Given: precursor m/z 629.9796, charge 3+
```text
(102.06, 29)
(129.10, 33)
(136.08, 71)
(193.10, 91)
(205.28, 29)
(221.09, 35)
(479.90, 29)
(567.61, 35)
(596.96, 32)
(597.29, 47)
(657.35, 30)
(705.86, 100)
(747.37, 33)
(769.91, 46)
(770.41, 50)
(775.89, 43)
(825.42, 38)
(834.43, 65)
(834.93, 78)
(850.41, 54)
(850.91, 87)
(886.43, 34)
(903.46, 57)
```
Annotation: no assignments
What it could be: unknown

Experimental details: The sample material stems from Desulfofundulus sp. TPOSR. The protease used was trypsin. The spectra come from Orbitrap Exploris 480, and fragmentation was by HCD.